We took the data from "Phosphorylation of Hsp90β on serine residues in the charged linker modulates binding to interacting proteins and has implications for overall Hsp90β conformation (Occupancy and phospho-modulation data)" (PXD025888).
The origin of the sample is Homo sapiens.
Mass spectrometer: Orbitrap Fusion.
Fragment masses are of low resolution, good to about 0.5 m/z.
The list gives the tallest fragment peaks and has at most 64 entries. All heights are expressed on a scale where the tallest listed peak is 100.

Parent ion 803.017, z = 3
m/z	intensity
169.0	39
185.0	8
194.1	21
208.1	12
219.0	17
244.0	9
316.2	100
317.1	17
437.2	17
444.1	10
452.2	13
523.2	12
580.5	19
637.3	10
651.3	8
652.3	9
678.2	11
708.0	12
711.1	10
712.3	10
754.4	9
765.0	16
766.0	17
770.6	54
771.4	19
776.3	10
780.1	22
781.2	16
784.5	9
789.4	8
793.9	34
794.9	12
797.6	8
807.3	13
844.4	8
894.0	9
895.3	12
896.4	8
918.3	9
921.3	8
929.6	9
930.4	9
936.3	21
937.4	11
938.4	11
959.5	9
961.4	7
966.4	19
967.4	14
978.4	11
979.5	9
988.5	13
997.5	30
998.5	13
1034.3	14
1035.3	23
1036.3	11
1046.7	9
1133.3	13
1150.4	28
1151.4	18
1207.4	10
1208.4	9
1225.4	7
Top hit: K(+8)GAGDGS(ph)DEEVDGK(+8)ADGAEAK(+8)PAE (99%)
Mods: a heavy SILAC label on K1, phosphorylation on S7, a heavy SILAC label on K14 and a heavy SILAC label on K21
Elemental formula: C74[13C]18H148N21[15N]6O45P
Calculated mass: 2406.0286 Da
Share of listed intensity explained: 59%
Bond coverage: 13 of 23
Peak assignments:
- b2, 194.1
- y2, 219.0
- y3, 316.2
- b5, 437.2
- y4, 452.2
- y5, 523.2
- y12²⁺, 580.5
- y6, 652.3
- b8-H3PO4, 678.2
- b15-H3PO4²⁺, 708.0
- prec-H3PO4³⁺, 770.6
- b8, 776.3
- b17-H3PO4²⁺, 793.9
- b9-H3PO4, 807.3
- b19-H3PO4²⁺, 894.0
- y9, 895.3
- y9+i, 896.4
- b20-H3PO4²⁺, 929.6
- b10-H3PO4, 936.3
- b10-H3PO4+i, 937.4
- y10, 966.4
- y10+i, 967.4
- b20²⁺, 978.4
- b21-H3PO4²⁺, 997.5
- b10, 1034.3
- b21²⁺, 1046.7
- b11, 1133.3
- b12-H3PO4, 1150.4
- b12-H3PO4+i, 1151.4
- b13-H3PO4, 1207.4
- b13-H3PO4+i, 1208.4